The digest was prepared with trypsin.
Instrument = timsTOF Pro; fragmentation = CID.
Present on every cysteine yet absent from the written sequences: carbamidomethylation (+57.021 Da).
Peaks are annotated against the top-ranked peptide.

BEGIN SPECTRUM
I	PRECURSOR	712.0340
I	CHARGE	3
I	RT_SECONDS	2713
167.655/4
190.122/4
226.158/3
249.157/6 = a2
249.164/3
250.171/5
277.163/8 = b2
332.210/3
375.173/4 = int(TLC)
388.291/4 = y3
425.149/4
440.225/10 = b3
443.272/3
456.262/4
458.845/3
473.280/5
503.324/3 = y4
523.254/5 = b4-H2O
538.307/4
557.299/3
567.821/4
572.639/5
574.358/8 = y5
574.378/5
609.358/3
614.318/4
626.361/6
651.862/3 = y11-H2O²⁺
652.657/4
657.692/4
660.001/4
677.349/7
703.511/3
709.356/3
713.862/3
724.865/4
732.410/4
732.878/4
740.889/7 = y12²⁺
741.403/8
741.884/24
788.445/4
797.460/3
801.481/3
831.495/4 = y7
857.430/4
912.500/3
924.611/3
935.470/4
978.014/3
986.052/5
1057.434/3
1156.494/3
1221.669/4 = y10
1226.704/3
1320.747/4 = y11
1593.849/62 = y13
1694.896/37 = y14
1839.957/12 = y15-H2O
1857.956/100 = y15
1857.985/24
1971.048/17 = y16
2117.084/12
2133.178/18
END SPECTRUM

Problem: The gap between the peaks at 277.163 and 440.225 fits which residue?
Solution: The residue matching the gap of 163.062 is tyrosine (Y), residue mass 163.063.

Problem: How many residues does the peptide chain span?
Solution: It contains 17 residues.

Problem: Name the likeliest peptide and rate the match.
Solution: YLYTLCVFDQEKADKLK, firm

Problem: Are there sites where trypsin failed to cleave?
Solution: Missed cleavage count: 2; located after K12 and K15.

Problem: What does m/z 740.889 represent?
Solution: The ion at m/z 740.889 is y12²⁺, corresponding to the last 12 residues (CVFDQEKADKLK), charge 2+.

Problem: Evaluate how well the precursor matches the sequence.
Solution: The calculated m/z is 712.0345, so the error is -0.7 ppm.